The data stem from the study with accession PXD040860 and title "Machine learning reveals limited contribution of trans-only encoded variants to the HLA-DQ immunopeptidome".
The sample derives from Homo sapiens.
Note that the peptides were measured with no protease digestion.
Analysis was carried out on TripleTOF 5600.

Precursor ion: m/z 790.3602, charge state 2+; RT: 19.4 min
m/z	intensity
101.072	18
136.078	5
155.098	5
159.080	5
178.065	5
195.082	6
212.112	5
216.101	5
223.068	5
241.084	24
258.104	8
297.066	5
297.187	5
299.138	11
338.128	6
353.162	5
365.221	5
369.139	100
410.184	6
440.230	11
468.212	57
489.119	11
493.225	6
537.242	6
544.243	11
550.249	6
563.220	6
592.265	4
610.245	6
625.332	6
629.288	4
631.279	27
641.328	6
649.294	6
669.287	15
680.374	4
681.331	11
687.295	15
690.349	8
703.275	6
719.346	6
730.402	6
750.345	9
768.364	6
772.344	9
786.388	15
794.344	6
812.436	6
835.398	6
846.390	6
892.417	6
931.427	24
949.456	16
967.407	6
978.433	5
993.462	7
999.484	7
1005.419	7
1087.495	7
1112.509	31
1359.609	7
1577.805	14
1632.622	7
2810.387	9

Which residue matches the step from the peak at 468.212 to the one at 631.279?
The separation is 163.067, consistent with tyrosine (Y) at residue mass 163.063.

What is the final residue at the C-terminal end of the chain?
Threonine (T).

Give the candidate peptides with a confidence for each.
1. [Gln->pyro-Glu]-QEQVYYVGHSQGTT - 90%

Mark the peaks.
101.072 [immonium Q], 136.078 [immonium Y], 159.080 [int GT], 216.101 [int SQ], 241.084 [b2], 353.162 [int HSQ], 369.139 [b3], 410.184 [int GHSQ], 468.212 [b4], 493.225 [y5], 544.243 [b9++], 631.279 [b5], 768.364 [y8-H2O], 786.388 [y8], 794.344 [b6], 931.427 [y9-H2O], 949.456 [y9], 1087.495 [b9], 1112.509 [y10], 1359.609 [b12]

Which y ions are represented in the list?
y5, y8, y9 and y10.